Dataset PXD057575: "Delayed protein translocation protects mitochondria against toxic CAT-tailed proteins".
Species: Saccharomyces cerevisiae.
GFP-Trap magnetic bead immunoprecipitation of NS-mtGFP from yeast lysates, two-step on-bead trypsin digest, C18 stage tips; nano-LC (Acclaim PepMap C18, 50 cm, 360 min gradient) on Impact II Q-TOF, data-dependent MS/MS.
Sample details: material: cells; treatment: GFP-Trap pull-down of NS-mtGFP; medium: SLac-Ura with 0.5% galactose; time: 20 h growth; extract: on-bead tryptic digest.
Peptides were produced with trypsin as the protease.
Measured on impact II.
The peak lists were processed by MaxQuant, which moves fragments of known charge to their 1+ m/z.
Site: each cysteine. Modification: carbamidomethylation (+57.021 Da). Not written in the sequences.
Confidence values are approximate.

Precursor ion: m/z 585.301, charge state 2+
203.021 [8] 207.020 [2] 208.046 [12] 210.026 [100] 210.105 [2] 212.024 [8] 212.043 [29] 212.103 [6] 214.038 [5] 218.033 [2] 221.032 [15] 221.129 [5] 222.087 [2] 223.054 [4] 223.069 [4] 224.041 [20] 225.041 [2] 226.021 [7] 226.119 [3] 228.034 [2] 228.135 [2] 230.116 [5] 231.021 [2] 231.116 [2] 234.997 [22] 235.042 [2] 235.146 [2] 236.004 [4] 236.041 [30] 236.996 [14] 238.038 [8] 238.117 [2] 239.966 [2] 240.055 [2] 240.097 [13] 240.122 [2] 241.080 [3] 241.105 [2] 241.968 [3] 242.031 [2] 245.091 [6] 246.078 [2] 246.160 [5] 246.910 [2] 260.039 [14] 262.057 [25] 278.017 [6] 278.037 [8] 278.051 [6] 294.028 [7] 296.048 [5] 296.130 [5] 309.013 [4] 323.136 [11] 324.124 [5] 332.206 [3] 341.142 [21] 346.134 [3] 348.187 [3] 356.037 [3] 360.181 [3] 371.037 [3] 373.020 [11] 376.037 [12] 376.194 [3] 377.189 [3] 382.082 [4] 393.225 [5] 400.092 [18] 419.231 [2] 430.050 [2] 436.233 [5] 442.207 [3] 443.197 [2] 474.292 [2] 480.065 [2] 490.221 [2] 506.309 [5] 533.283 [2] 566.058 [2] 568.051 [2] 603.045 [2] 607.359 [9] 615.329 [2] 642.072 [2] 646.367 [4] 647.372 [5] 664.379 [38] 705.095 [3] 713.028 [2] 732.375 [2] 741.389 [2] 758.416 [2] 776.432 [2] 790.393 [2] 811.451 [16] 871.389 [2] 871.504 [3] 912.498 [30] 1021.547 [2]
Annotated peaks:
- 246.16: y2
- 393.23: y3
- 506.31: y4
- 607.36: y5
- 664.38: y6
- 811.45: y7
- 912.50: y8
- 376.19: y3-NH3
- 646.37: y6-H2O
- 240.10: b2-H2O
- 241.08: b2-NH3
- 341.14: b3-H2O
- 230.12: a2
- 419.23: internal FGTL
Plausible peptides:
1) EQTFGTLFAR (confidence 99%)
Calculated mass: 1168.5877 Da
Bonds covered: 7 of 9
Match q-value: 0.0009
Observed mass: 1168.587 Da
Residues whose order the peaks leave open: E1-Q2, A9-R10